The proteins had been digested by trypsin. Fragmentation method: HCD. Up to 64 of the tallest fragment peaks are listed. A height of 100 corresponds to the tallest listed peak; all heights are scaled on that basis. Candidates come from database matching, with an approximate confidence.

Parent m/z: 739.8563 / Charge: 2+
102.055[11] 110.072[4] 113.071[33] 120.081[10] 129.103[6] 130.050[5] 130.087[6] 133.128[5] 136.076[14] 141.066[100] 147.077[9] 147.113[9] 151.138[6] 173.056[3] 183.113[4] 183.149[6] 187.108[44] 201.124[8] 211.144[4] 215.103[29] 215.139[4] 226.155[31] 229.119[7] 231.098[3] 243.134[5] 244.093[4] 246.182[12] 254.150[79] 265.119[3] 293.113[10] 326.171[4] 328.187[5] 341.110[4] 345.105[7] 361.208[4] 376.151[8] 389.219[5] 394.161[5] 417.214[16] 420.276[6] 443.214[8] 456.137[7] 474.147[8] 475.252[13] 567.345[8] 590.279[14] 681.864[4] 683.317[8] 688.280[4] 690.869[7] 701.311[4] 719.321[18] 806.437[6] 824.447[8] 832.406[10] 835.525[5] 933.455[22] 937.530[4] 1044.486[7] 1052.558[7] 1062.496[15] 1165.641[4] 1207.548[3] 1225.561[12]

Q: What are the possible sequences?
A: (carb)-PLYETIEDNDVK
Match confidence: secure, 99%

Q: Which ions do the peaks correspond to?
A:
102.055: immonium E
113.071: a1+
129.103: y1-H2O+
130.087: y1-NH3+
136.076: immonium Y
141.066: b1+
147.113: y1+
187.108: internal DV-CO
215.103: internal DV
215.139: internal TI
226.155: a2+
231.098: internal ET
243.134: internal IE
246.182: y2+
254.150: b2+
265.119: internal YE-CO
293.113: internal YE
345.105: internal DND
361.208: y3+
376.151: internal YET-H2O
389.219: a3+
394.161: internal YET
417.214: b3+
474.147: internal EDND
475.252: y4+
590.279: y5+
701.311: y6-H2O+
719.321: y6+
832.406: y7+
933.455: y8+
1044.486: y9-H2O+
1062.496: y9+
1207.548: y10-H2O+
1225.561: y10+